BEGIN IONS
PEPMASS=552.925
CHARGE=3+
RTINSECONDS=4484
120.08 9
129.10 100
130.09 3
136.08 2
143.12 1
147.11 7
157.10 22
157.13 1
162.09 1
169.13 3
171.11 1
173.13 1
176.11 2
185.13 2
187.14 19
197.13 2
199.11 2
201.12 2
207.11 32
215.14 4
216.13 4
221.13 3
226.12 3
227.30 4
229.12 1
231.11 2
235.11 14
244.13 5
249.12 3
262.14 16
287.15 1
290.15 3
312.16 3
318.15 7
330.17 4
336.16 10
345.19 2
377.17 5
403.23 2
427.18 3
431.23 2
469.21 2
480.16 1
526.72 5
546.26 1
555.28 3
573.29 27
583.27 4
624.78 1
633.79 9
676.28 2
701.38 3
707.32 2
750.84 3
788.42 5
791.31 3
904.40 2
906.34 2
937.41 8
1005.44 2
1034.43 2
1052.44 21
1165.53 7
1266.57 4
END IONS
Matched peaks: 120.08 imm. F | 129.10 a2 | 130.09 y1-NH3 | 147.11 y1 | 157.10 b2 | 169.13 int PV-CO | 187.14 int TI-CO | 197.13 int PV | 201.12 int ID-CO | 207.11 int SF-CO | 215.14 int TI | 216.13 a3 | 221.13 int FT-CO | 226.12 b3-H2O | 229.12 int ID | 231.11 int FT-H2O | 235.11 int SF | 244.13 b3 | 249.12 int FT | 262.14 y2 | 287.15 y5²⁺ | 312.16 int PVD | 318.15 int SFT-H2O | 330.17 int TID | 336.16 int SFT | 377.17 y3 | 427.18 int PVDD | 469.21 y8²⁺ | 480.16 int DC(mmts)SK | 526.72 y9²⁺ | 555.28 y5-H2O | 573.29 y5 | 583.27 y10²⁺ | 624.78 y11-H2O²⁺ | 633.79 y11²⁺ | 701.38 y6 | 707.32 y12²⁺ | 750.84 y13²⁺ | 788.42 y7 | 937.41 y8 | 1034.43 y9-H2O | 1052.44 y9 | 1165.53 y10 | 1266.57 y11
Plausible peptides:
- GVSFTIDC(mmts)SKPVDDK: high
Modifications: methylthio (MMTS) blocking on C8 | Elemental formula: C70H113N17O25S2 | Share of listed intensity explained: 92% | Observed mass: 1655.753 Da | Residues whose order the peaks leave open: G1-V2, P11-V12

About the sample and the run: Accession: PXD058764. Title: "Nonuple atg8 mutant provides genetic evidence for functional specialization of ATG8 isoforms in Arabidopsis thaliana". Derived from Arabidopsis thaliana. Sample details: strain: Col-0; material: seedlings, 7-day-old; extract: streptavidin pull-down of biotinylated proteins, on-bead trypsin digest. The digesting enzyme was trypsin. Instrument: Orbitrap Exploris 480; fragmentation: HCD.